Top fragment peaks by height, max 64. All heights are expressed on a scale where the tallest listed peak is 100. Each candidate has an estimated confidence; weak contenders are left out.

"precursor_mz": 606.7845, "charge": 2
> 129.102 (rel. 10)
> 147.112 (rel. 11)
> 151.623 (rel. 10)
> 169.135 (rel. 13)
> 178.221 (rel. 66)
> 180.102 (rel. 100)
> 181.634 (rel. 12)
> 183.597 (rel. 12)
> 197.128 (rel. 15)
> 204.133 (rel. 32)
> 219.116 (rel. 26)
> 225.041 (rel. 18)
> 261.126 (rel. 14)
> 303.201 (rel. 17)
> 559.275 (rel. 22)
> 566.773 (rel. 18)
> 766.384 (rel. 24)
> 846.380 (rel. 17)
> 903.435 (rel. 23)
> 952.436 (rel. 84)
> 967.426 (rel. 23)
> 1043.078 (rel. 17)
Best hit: LM(+15.99)GEANDYVGK (0.99)
Modifications: oxidation on M2
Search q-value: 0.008
Precursor neutral mass: 1211.554 Da
Order not fixed by the main ion series: L1-M2, G3-Y8
Peak assignments: [(147.112, "y1"), (204.133, "y2"), (303.201, "y3"), (952.436, "y9"), (261.126, "b2"), (129.102, "y1-18"), (197.128, "b2-64")]

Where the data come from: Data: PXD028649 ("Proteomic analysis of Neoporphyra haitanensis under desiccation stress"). This sample is of Pyropia haitanensis origin. The sample: material: thalli; treatment: hydrated (control). Protease used: trypsin. The measurements used Orbitrap Fusion Lumos as the mass spectrometer and HCD for fragmentation.